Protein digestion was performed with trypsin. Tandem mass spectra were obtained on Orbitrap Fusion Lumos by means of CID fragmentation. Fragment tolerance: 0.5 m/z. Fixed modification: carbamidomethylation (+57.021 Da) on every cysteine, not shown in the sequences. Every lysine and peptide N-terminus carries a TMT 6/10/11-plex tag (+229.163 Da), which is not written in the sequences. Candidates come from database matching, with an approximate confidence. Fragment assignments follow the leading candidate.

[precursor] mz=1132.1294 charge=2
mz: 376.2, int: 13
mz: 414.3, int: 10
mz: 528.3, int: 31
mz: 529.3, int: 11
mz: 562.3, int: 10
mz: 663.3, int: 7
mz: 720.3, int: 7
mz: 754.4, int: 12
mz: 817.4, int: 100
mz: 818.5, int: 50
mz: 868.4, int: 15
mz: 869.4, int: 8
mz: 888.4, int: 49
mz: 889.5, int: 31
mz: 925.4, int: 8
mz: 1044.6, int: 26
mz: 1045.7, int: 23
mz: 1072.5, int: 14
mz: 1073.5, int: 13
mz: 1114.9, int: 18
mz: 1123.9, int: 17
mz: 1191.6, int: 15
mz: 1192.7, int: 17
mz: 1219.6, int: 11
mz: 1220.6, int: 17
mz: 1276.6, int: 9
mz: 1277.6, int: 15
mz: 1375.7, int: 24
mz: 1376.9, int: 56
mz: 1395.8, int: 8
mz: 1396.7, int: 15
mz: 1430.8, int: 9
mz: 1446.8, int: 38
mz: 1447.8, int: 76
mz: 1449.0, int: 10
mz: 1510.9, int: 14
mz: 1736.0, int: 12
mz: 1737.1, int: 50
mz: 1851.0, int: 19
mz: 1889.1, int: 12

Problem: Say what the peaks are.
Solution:
mz,ion
817.4,y6
818.5,y6+i
888.4,y7
1446.8,b12
889.5,y7+i
528.3,b3
1044.6,y9 or a8
1375.7,b11
1123.9,parent-17^2
1191.6,y10
868.4,b6
1072.5,b8
376.2,y1
754.4,b5
1736.0,y15
1219.6,b9
529.3,b3+i
414.3,b2
562.3,y3
1276.6,b10
869.4,b6+i
1395.8,y12
925.4,b7
663.3,y4
720.3,y5

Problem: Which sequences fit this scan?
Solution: AINPENGFFGVAPGTSVK, 0.99

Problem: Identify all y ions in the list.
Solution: y1, y3, y4, y5, y6, y7, y10, y12 and y15.

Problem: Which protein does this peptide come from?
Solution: Phosphoenolpyruvate carboxykinase, cytosolic [GTP] (Pck1, Q9Z2V4), residues 325 to 342.

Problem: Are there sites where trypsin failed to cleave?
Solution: None present.

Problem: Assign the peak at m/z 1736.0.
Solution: The peak at m/z 1736.0 is y15: the last 15 residues (PENGFFGVAPGTSVK), charge 1+.